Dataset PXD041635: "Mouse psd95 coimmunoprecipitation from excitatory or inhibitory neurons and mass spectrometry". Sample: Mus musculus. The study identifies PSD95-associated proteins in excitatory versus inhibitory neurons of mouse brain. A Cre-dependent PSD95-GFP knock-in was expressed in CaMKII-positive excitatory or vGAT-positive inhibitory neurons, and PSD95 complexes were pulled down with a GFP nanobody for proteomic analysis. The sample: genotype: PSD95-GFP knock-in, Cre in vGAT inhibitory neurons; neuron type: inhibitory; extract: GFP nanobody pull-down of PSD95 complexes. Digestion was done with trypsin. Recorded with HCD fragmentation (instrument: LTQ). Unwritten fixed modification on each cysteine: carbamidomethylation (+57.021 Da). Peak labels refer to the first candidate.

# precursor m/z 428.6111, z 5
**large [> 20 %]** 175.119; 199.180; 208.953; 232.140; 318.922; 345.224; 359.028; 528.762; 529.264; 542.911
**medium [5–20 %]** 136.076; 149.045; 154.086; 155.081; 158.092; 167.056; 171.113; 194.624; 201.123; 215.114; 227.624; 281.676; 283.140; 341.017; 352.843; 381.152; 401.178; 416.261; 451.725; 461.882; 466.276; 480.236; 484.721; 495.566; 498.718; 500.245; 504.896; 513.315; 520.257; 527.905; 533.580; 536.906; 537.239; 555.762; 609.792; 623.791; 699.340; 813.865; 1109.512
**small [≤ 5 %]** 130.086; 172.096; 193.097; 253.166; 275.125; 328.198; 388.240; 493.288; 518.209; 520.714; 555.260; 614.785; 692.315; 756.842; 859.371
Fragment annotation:
175.12,y1 +R
232.14,y2 +G
345.22,y3 +L
416.26,y4 +A
513.32,y5 +P
401.18,b3 +ERD
500.25,b4 +V
699.34,b6 +AQ
859.37,b7 +C
498.72,b8^2+ +H
1109.51,b9 +L
555.26,b9^2+
623.79,b10^2+ +H
692.32,b11^2+ +H
461.88,b11^3+
756.84,b12^2+ +E
504.90,b12^3+
813.87,b13^2+ +N
542.91,b13^3+
158.09,y1-NH3
215.11,y2-NH3
328.20,y3-NH3
614.79,b10-H2O^2+
171.11,int VA
275.13,int HH
283.14,int NPA
381.15,int HEN
518.21,int HHEN
Call: ERDVAQCHLHHENPALGR
Probability: 99%
Intensity explained: 45%
Cleavages seen: 14 of 17
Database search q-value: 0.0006
Neutral mass: 2138.019 Da
Stretches of unproven order: E1-D3, A5-Q6